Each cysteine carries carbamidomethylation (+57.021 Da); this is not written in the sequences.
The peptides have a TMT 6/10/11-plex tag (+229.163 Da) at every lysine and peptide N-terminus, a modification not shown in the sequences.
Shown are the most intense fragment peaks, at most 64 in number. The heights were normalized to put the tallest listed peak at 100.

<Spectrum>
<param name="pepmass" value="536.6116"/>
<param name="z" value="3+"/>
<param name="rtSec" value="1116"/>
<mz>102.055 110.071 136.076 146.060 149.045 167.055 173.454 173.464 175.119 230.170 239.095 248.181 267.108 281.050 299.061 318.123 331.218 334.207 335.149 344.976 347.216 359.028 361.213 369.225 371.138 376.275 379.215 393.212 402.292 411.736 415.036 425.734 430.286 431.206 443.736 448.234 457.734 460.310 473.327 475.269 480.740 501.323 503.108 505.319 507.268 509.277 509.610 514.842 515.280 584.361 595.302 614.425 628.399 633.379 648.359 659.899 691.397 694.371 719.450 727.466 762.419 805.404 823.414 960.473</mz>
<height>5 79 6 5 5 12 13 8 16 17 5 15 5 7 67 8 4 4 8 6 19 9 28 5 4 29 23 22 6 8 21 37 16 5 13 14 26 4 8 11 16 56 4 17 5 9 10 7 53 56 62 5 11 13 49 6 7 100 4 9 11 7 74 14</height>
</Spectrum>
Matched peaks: 175.119 -> y1 +R | 335.149 -> y2 +C | 448.234 -> y3 +L | 595.302 -> y4 +F | 694.371 -> y5 +V | 823.414 -> y6 +E | 960.473 -> y7 +H | 480.740 -> y7 2+ | 331.218 -> b1 +T | 430.286 -> b2 +V | 501.323 -> b3 +A | 648.359 -> b4 +M[Oxidation] | 393.212 -> b5 2+ +H | 457.734 -> b6 2+ +E | 507.268 -> b7 2+ +V | 318.123 -> y2-NH3 | 431.206 -> y3-NH3 | 805.404 -> y6-H2O | 584.361 -> b4-CH4SO | 402.292 -> a2 | 473.327 -> a3 | 515.280 -> parent-CH4SO 3+ | 267.108 -> int HE | 102.055 -> immonium E | 110.071 -> immonium H | 230.170 -> tag ion
Proposed peptides:
* TVAM[Oxidation]HEVFLCR, probability 99%
Monoisotopic mass: 1606.8163 Da | Explained intensity: 60% | Bond coverage: 10 of 10 | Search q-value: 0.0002 | Protein: Sorting nexin-6 (SNX6, Q9UNH7) | Protein positions: 140-150 | Neutral mass: 1606.813 Da | Order not shown by the fragments: none

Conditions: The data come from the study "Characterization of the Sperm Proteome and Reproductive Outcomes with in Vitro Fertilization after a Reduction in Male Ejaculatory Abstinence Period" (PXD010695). organism=Homo sapiens. Sample details: material: sperm from semen; clinical group: normal. Protein digestion was performed with trypsin. Fragmentation was carried out by HCD, with Orbitrap Fusion as the instrument.